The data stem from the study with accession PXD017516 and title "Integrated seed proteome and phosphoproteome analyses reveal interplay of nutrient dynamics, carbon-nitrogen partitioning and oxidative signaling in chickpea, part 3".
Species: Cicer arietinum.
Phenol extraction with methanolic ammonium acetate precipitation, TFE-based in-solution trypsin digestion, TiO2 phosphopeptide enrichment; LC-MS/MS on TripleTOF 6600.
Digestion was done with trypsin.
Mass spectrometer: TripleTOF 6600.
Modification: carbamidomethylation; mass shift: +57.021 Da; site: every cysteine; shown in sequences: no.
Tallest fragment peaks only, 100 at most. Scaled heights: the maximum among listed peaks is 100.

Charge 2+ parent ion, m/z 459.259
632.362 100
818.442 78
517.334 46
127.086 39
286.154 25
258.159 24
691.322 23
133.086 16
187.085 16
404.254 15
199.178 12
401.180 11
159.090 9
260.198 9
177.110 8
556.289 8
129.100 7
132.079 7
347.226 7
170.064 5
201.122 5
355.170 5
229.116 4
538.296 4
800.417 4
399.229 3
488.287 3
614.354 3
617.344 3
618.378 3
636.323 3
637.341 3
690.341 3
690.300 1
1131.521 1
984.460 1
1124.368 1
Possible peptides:
1) VWDIGSLK, very strong
Mods: none | Elemental formula: C43H68N10O12 | Calculated mass: 916.5018 Da | Explained intensity: 65% | Measured neutral mass: 916.503 Da
Ions assigned: immonium W at 159.090, internal SL at 201.122, a2 at 258.159, y2 at 260.198, b2 at 286.154, y3 at 347.226, b3 at 401.180, y4 at 404.254, y5 at 517.334, y6-H2O at 614.354, y6 at 632.362, y7-H2O at 800.417, y7 at 818.442